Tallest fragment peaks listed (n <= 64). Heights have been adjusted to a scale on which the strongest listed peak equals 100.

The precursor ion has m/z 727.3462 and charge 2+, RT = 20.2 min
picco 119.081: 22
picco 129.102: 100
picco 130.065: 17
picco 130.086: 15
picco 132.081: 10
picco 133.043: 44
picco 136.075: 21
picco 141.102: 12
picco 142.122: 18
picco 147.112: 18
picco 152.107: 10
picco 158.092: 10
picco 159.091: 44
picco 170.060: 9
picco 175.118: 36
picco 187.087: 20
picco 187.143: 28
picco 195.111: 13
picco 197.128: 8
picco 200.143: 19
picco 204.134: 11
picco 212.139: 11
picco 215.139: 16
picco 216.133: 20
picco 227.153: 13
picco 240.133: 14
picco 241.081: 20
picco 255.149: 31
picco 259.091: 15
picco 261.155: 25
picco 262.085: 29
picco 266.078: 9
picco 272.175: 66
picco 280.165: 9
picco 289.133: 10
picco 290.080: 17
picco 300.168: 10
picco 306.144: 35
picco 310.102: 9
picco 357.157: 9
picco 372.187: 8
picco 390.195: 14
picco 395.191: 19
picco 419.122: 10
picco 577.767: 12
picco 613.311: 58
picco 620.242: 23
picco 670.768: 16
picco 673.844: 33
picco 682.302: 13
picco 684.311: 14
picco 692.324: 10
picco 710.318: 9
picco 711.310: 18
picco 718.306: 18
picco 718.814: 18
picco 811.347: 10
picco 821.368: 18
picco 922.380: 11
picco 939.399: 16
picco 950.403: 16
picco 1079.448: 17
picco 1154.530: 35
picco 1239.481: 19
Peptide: WISKQEYEEGGK
ID confidence: very strong, 99%
Molecular formula: C65H96N16O22 | Precursor mass error: -7.3 ppm | Intensity explained: 33% | Cleavages seen: 8 of 11 | Cleavage: one end was not made by the enzyme | Order not shown by the fragments: W1-I2, S3-K4, Y7-E8
Assignments:
y1-18 129.102
y1-17 130.086
imm. Y 136.075
y1 147.112
imm. W 159.091
y2 204.134
y3 261.155
a2 272.175
b2 300.168
y4-18 372.187
y4 390.195
y10^2 577.767
y6 682.302
y7 811.347
y8-17 922.380
y8 939.399
y10 1154.530

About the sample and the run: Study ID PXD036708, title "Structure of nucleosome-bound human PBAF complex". The sample was sourced from Homo sapiens. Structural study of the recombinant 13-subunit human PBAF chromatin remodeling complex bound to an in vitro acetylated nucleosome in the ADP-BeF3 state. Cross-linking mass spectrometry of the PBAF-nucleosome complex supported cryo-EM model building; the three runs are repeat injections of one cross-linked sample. Experimental condition: strain: Expi293F; material: purified recombinant PBAF complex bound to acetylated nucleosome; treatment: DSS cross-linking with ADP-BeF3. The proteins were cleaved with trypsin. Instrument = Q Exactive; fragmentation = HCD.